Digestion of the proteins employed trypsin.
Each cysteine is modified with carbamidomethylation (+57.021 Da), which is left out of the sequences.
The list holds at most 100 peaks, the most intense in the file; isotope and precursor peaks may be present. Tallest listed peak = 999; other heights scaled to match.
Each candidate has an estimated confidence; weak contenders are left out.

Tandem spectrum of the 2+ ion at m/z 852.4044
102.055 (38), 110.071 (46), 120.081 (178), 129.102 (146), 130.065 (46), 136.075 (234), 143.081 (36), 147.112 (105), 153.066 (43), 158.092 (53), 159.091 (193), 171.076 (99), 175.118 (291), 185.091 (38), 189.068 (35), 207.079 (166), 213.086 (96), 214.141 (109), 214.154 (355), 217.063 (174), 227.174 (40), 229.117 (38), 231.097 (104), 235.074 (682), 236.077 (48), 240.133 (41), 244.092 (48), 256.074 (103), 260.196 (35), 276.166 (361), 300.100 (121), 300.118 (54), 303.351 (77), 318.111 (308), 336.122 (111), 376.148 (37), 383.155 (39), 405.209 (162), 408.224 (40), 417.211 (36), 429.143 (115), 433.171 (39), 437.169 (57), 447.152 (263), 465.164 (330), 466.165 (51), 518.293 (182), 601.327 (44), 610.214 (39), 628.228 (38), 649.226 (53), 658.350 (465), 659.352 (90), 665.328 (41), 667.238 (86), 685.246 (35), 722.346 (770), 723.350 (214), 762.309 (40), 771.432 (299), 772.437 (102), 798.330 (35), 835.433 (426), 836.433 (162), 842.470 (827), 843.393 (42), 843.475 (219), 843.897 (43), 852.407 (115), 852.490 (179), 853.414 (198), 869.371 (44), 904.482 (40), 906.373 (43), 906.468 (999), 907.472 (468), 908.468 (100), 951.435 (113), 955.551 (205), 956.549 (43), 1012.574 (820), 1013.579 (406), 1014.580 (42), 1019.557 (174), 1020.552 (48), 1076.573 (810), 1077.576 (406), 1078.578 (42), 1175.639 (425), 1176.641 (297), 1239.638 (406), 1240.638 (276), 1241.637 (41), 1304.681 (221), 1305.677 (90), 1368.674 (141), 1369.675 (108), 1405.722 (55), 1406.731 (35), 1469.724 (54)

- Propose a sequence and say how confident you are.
  M[Oxidation]STEYGIALGM[Oxidation]IETR (confidence 0.99)

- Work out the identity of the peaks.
  102.055: imm E, 136.075: imm Y, 158.092: y1-NH3, 171.076: b2-CH4SO, 175.118: y1, 207.079: a2, 213.086: int. TE-H2O, 217.063: b2-H2O, 231.097: int. TE, 235.074: b2, 236.077: b2 13C, 276.166: y2, 318.111: b3-H2O, 336.122: b3, 405.209: y3, 437.169: a4, 447.152: b4-H2O, 465.164: b4, 466.165: b4 13C, 518.293: y4, 601.327: y5-CH4SO, 610.214: b5-H2O, 628.228: b5, 658.350: y6-CH4SO, 659.352: y6-CH4SO 13C, 665.328: y5, 667.238: b6-H2O, 685.246: b6, 722.346: y6, 723.350: y6 13C, 771.432: y7-CH4SO, 772.437: y7-CH4SO 13C, 798.330: b7, 835.433: y7, 836.433: y7 13C, 842.470: y8-CH4SO, 843.393: precursor-H2O^2, 843.475: y8-CH4SO 13C, 843.897: precursor-H2O^2 13C, 869.371: b8, 906.468: y8, 907.472: y8 13C, 908.468: y8 13C2, 955.551: y9-CH4SO, 956.549: y9-CH4SO 13C, 1012.574: y10-CH4SO, 1013.579: y10-CH4SO 13C, 1014.580: y10-CH4SO 13C2, 1019.557: y9, 1020.552: y9 13C, 1076.573: y10, 1077.576: y10 13C, 1078.578: y10 13C2, 1175.639: y11-CH4SO, 1176.641: y11-CH4SO 13C, 1239.638: y11, 1240.638: y11 13C, 1241.637: y11 13C2, 1304.681: y12-CH4SO, 1305.677: y12-CH4SO 13C, 1368.674: y12, 1369.675: y12 13C, 1405.722: y13-CH4SO, 1406.731: y13-CH4SO 13C, 1469.724: y13

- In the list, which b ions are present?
  b2, b3, b4, b5, b6, b7 and b8.

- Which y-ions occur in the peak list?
  y1, y2, y3, y4, y5, y6, y7, y8, y9, y10, y11, y12 and y13.

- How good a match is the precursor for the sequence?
  Calculated m/z: 852.4026; error: +2.1 ppm.